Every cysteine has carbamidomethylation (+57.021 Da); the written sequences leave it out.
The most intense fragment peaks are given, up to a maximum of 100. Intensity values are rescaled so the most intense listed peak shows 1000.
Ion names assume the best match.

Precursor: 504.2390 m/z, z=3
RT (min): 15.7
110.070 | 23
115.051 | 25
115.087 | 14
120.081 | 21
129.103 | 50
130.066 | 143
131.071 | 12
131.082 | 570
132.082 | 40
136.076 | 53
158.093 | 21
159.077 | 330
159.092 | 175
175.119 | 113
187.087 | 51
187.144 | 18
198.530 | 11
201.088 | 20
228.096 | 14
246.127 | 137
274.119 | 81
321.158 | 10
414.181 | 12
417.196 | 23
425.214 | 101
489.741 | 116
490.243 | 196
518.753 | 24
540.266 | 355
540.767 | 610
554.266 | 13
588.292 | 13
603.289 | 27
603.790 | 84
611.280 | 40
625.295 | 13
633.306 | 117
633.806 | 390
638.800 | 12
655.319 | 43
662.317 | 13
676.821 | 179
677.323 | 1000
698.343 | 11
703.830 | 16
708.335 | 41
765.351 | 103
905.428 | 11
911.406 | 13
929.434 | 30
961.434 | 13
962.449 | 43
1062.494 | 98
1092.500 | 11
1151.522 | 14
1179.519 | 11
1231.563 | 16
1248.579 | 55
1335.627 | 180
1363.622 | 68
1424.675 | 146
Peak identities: y1 (175.119) | y3 (425.214) | y5 (611.280) | y6 (708.335) | y7 (765.351) | y9++ (489.741) | y10++ (540.266) | y11++ (633.306) | y12++ (676.821) | b2 (159.077) | y1-NH3 (158.093) | y2-NH3 (321.158) | y10-NH3 (1062.494) | y11-NH3 (1248.579) | y13-NH3++ (703.830) | b3-H2O (228.096) | b4-H2O (414.181) | a2 (131.082) | SW internal (274.119) | imm. Y (136.076) | imm. W (159.092)
Best hit: SASWTGRGPGESYR
Match probability: 99%
Formula: C64H95N21O22
Mass error: -0.6 ppm
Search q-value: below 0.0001
Neutral mass: 1509.695 Da
Stretches of unproven order: S1-A2, G6-R7, G10-E11, S12-Y13

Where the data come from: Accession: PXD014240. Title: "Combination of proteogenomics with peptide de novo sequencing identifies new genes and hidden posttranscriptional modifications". Sample: Sordaria macrospora. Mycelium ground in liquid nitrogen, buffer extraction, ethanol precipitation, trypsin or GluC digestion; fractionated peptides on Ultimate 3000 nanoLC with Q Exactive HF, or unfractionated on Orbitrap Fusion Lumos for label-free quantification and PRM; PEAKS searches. Sample details: strain: R19027 (wild type); genotype: wild type; genome: PRJNA391581; material: mycelium; time: 7 days; medium: BMM liquid medium; method: trypsin digestion, pH 8. Enzymatic digestion was performed using trypsin.